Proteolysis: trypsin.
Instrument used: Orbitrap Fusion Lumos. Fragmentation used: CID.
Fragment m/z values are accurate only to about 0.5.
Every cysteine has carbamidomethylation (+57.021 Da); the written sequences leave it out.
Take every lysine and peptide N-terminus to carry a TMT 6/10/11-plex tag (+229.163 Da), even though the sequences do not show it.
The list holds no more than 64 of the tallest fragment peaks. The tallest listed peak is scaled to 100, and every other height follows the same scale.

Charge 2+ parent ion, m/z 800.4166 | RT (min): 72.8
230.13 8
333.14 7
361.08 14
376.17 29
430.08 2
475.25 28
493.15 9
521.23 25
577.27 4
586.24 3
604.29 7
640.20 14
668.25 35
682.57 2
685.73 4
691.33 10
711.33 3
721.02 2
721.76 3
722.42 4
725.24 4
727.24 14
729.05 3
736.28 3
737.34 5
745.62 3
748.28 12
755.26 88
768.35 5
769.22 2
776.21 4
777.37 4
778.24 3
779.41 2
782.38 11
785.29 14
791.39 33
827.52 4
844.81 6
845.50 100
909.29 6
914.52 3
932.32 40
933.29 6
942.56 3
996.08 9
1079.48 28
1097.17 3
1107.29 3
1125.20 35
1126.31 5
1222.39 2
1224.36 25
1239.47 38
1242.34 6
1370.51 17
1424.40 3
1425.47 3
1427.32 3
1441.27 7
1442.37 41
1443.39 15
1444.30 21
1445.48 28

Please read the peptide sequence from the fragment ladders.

At charge 2+, a precursor m/z of 800.4166 gives a neutral mass of 1598.819 Da.

y series from the C-terminal end, starting value H2O + H+ (19.018):
y1 376.17: +357.15 = K(+229.16)
y2 475.25: +99.08 = V
y3 604.29: +129.04 = E
y4 691.33: +87.04 = S
y5 748.28: +56.95 = G
y6 845.50: +97.22 = P
y7 932.32: +86.82 = S
y8 1079.48: +147.16 = F
y9 1239.47: +159.99 = C(+57.02)
Step from the last y ion to MH+: 360.36 = M with the terminal +229.16

b ions, from the N-terminus, starting at a proton (1.007):
b1 361.08: +360.07 = M with the terminal +229.16
b2 521.23: +160.15 = C(+57.02)
b3 668.25: +147.02 = F
b4 755.26: +87.01 = S
b6 909.29: +154.03 = perhaps G + P (order unknown)
b8 1125.20: +215.91 = perhaps D + T, or E + S (order unknown)
b9 1224.36: +99.16 = V
Gap between the last b ion and the whole peptide (MH+, less water): 357.46 = K(+229.16)

Peptide matched to the spectrum: MCFSPGSEVK, computed mass 1598.820 Da.

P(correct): 0.99
Fragment assignments: 333.14: a1; 361.08: b1; 376.17: y1; 475.25: y2; 493.15: a2; 521.23: b2; 586.24: y3-18; 604.29: y3; 640.20: a3; 668.25: b3; 691.33: y4; 727.24: a4; 737.34: b4-18; 748.28: y5; 755.26: b4; 791.39: p-18(2+); 827.52: y6-18; 845.50: y6; 909.29: b6; 914.52: y7-18; 932.32: y7; 933.29: y7+i; 1079.48: y8; 1107.29: b8-18; 1125.20: b8; 1126.31: b8+i; 1224.36: b9; 1239.47: y9